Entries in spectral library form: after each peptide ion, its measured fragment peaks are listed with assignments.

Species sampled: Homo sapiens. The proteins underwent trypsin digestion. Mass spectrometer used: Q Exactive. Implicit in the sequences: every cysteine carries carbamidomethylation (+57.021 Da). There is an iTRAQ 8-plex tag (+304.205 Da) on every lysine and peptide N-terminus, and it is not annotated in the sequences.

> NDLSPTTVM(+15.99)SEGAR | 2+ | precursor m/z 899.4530
110.0712 ... 50
139.0861 ... 52
141.0938 ... 91
141.1026 ... 112
143.1003 ... 154
145.0999 ... 137
145.1097 ... 69
147.1086 ... 161
158.0805 ... 93
158.0925 ... 126 y1-NH3
159.1039 ... 64
160.0881 ... 470
162.0947 ... 439
163.0982 ... 525
163.1107 ... 66
171.0764 ... 85
175.1190 ... 276 y1
189.0870 ... 159
201.1834 ... 387
203.1830 ... 113
205.1906 ... 110
219.1933 ... 148
221.1937 ... 68
268.1289 ... 54 internal-SPT-H2O
282.1447 ... 64
286.1389 ... 242 internal-SPT
303.1775 ... 244 y3
305.2105 ... 67 cleaved tag
362.2287 ... 110
391.2579 ... 51 a1
419.2534 ... 376 b1
420.2456 ... 70
432.2202 ... 88 y4
474.2314 ... 60
477.2567 ... 74
517.2542 ... 55 b2-NH3
519.2535 ... 77 y5
527.2250 ... 81
533.2816 ... 51
534.2803 ... 999 b2
553.2649 ... 152
602.2889 ... 94 y6-CH4SO
619.3654 ... 47 a3
647.3640 ... 201 b3
676.3514 ... 71
695.3905 ... 60
706.3994 ... 75 a4
716.3867 ... 140 b4-H2O
734.3947 ... 242 b4
797.4216 ... 59
858.9343 ... 66
867.4515 ... 491 precursor-CH4SO^2+
1000.5055 ... 335 y10-CH4SO
1064.4984 ... 50 y10
1073.5095 ... 57
1087.5372 ... 221 y11-CH4SO
1151.5353 ... 49 y11
1200.6228 ... 274 y12-CH4SO
1315.6604 ... 119
1316.6460 ... 60
1412.6697 ... 55
1429.6886 ... 278
1431.6854 ... 75
1515.7014 ... 48
Match probability: 99%